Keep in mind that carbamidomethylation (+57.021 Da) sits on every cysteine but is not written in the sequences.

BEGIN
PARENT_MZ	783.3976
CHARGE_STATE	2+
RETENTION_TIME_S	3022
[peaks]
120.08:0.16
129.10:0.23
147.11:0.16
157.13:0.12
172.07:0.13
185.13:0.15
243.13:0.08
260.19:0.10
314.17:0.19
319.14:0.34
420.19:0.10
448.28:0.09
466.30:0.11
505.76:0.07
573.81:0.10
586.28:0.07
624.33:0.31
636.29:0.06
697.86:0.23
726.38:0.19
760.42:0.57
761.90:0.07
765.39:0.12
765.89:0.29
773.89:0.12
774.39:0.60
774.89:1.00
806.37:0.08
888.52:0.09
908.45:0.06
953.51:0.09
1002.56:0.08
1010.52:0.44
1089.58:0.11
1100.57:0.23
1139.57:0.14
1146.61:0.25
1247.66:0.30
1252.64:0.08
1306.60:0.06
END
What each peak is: {"Imm-F": 120.08, "y1-H2O": 129.10, "y1": 147.11, "b2": 172.07, "y2": 260.19, "b3": 319.14, "b4": 420.19, "y4": 448.28, "y11^2": 573.81, "y12^2": 624.33, "y13^2": 697.86, "y14^2": 726.38, "y7": 760.42, "precursor-H2O^2": 774.39, "precursor-NH3^2": 774.89, "b8": 806.37, "y8": 888.52, "y9": 1002.56, "y10": 1089.58, "y11": 1146.61, "y12": 1247.66, "b13": 1306.60}
Proposed peptide: NGFTGSNKPSQSTLK
Probability correct: 99%
Theoretical neutral mass: 1564.7845 Da | Error: -2.5 ppm | Bond coverage: 11 of 14 | Residues the ladder does not order: P9-Q11, S12-T13

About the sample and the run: Sample details: run type: standard. MS/MS fragmentation: HCD. The peptides are synthetic standards.